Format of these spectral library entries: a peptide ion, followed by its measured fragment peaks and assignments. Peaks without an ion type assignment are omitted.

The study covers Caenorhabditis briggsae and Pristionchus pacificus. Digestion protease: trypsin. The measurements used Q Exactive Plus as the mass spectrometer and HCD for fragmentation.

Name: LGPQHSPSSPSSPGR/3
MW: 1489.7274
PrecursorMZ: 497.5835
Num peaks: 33
110.072 110 immonium H
143.118 60 a2
157.097 130 SP-CO internal
171.113 183 b2
175.119 86 y1
185.092 144 SP internal
226.119 63 PQ internal
300.659 999 y6 2+
329.193 244 y3
335.169 74 y7-H2O 2+
344.175 124 y7 2+
393.697 92 b8-H2O 2+
416.226 227 y4
436.218 75 y9 2+
437.214 74 b9-H2O 2+
450.208 52 PQHS internal
491.579 67 prec-H2O 3+
503.258 472 y5
533.282 50 b5
548.262 59 y11 2+
600.311 911 y6
602.309 58 b6-H2O
620.316 181 b6
651.810 51 y13-H2O 2+
660.815 116 y13 2+
680.326 93 y14-H2O 2+
687.342 180 y7
689.330 300 y14 2+
774.372 87 y8
871.428 132 y9
873.426 166 b9-H2O
891.436 160 b9
958.456 81 y10
Probability correct: 99%

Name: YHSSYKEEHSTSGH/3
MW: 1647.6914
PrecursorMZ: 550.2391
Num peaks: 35
136.076 206 immonium Y
156.077 459 y1
213.099 87 y2
225.098 54 HS internal
273.135 228 a2
300.131 91 y3
301.130 999 b2
313.139 120 y6 2+
368.654 58 y7-H2O 2+
370.152 25 b3-H2O
377.659 77 y7 2+
388.161 55 b3
401.179 63 y4
433.178 27 y8-H2O 2+
442.180 34 y8 2+
470.197 23 y5-H2O
488.210 171 y5
495.884 712 y13 3+
506.229 61 y9 2+
544.235 386 prec-H2O 3+
572.248 22 b9-H2O 2+
581.252 68 b9 2+
587.757 80 y10 2+
625.269 98 y6
631.277 121 y11 2+
638.260 30 b5
665.786 227 y12-H2O 2+
674.792 956 y12 2+
734.317 22 y13-H2O 2+
738.317 40 b13-H2O 2+
743.324 37 y13 2+
747.322 41 b13 2+
754.311 44 y7
865.342 23 y8-H2O
883.356 95 y8
Probability correct: 99%

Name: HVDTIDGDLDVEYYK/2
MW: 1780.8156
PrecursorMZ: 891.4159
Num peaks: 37
129.102 136 y1-H2O
130.086 92 y1-NH3
136.076 330 immonium Y
147.112 163 y1
209.140 912 a2
229.118 42 ID internal
237.135 999 b2
310.177 295 y2
334.150 70 b3-H2O
352.161 168 b3
435.199 99 b4-H2O
453.207 83 b4
473.239 244 y3
548.279 118 b5-H2O
566.295 98 b5
590.782 45 b11 2+
602.280 159 y4
681.322 208 b6
701.348 137 y5
816.367 70 y6
853.362 62 b8
882.408 165 prec-H2O 2+
929.460 141 y7
966.452 62 b9
1044.477 60 y8
1081.469 191 b10
1101.514 195 y9
1180.554 101 b11
1216.537 262 y10
1309.585 190 b12
1329.627 108 y11
1430.670 156 y12
1472.635 135 b13
1545.702 479 y13
1546.696 540 y13 M+1
1635.726 65 b14
1644.766 105 y14
Probability correct: 99%

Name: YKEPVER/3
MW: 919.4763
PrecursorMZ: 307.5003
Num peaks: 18
70.066 626 immonium P
72.082 611 immonium V
84.045 54 immonium E-H2O
84.082 190 immonium K-NH3
102.055 70 immonium E
112.087 37 immonium R-NH3
136.076 999 immonium Y
158.092 38 y1-NH3
175.119 323 y1
250.646 51 y4 2+
287.134 36 y2-NH3
292.166 111 b2
304.161 661 y2
379.215 111 y6 2+
403.233 137 y3
421.207 108 b3
500.285 126 y4
518.261 63 b4
Probability correct: 99%

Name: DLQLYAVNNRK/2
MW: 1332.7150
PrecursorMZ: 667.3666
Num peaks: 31
101.071 654 immonium Q
129.102 134 y1-H2O
130.087 50 y1-NH3
136.076 91 immonium Y
147.113 105 y1
201.124 609 a2
214.156 66 LQ-CO internal
229.118 440 b2
242.150 137 LQ internal
339.169 54 b3-H2O
357.177 929 b3
417.260 58 y3
432.741 52 y7 2+
442.270 35 a4
470.262 288 b4
489.280 113 y8 2+
514.278 35 y4-NH3
531.302 231 y4
544.800 244 y9-NH3 2+
553.311 287 y9 2+
609.851 101 y10 2+
630.369 246 y5
633.327 81 b5
658.855 135 prec-NH3 2+
684.383 57 y6-NH3
701.407 632 y6
704.360 68 b6
847.448 61 y7-NH3
864.469 999 y7
977.554 500 y8
1105.612 119 y9
Probability correct: 99%

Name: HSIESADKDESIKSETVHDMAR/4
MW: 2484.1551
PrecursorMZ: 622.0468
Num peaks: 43
175.119 50 y1
197.103 32 a2
225.098 242 b2
315.145 242 y5 2+
338.184 34 b3
377.197 103 y3
415.203 71 y7 2+
467.226 46 b4
483.220 54 b9-H2O 2+
492.224 290 y4
501.580 74 y13 3+
523.240 83 y9 2+
539.924 53 y14 3+
556.748 45 b10 2+
582.622 100 y15 3+
582.957 121 y15 3+ M+1
587.287 129 y10 2+
607.288 48 b6-H2O
617.545 734 prec-H2O 4+
617.794 999 prec-NH3 4+
625.296 41 b6
629.283 234 y5
643.832 40 y11 2+
665.320 71 b18 3+
673.653 95 y18 3+
687.348 94 y12 2+
703.663 55 b19 3+
716.665 110 y19 3+
720.852 37 b13 2+
722.316 35 b7-H2O
728.355 45 y6
740.322 147 b7
751.864 113 y13 2+
754.364 196 y20 3+
783.373 228 y21 3+
809.382 203 y14 2+
828.893 33 b15 2+
829.397 96 y7
873.432 32 y15 2+
928.943 66 b17 2+
958.445 33 y8
1009.980 34 y18 2+
1045.475 96 y9
Probability correct: 99%